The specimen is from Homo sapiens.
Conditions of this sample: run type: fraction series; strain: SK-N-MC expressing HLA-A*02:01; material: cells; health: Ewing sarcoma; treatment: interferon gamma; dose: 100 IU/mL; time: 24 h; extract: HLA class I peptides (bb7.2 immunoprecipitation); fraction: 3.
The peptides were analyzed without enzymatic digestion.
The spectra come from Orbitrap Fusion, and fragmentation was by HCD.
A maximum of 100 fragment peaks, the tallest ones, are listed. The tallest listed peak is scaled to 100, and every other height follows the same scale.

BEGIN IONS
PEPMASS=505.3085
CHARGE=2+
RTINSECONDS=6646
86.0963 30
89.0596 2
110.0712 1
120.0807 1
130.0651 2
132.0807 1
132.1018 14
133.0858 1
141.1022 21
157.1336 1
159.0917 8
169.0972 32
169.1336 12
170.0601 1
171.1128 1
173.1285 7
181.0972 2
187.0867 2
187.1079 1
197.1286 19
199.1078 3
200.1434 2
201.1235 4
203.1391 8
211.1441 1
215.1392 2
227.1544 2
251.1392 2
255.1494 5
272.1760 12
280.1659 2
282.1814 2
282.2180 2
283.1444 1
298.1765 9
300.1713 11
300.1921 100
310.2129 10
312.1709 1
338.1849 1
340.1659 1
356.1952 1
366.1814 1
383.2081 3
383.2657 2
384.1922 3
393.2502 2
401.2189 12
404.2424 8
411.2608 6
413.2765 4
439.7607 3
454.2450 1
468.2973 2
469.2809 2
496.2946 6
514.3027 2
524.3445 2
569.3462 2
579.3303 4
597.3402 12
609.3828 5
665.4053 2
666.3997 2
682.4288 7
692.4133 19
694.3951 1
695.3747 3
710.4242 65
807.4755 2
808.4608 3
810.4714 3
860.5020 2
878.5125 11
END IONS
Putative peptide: WLTPVIPAL
Conf.: 0.99
Alternative assignments: none close
Modified residues: none
Monoisotopic mass: 1008.6008 Da
Precursor mass error: +1.6 ppm
Share of listed intensity explained: 83%
Bond coverage: 6 of 8
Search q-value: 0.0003
Measured neutral mass: 1008.602 Da
Residues whose order the peaks leave open: W1-L2, P4-V5
Matched peaks:
- 86.10: immonium L/I
- 132.10: y1
- 141.10: internal PA-CO
- 159.09: immonium W
- 169.10: internal PA
- 169.13: internal PV-CO
- 171.11: internal TP-CO
- 181.10: internal TP-H2O
- 197.13: internal PV
- 199.11: internal TP
- 203.14: y2
- 211.14: internal IP
- 215.14: internal LT
- 272.18: a2
- 280.17: internal TPV-H2O
- 282.18: y3-H2O
- 298.18: internal TPV
- 300.17: b2
- 300.19: y3
- 310.21: internal PVI
- 383.21: b3-H2O
- 401.22: b3
- 411.26: internal LTPV
- 413.28: y4
- 569.35: a5
- 579.33: b5-H2O
- 597.34: b5
- 682.43: a6
- 692.41: b6-H2O
- 710.42: b6
- 807.48: b7
- 860.50: b8-H2O
- 878.51: b8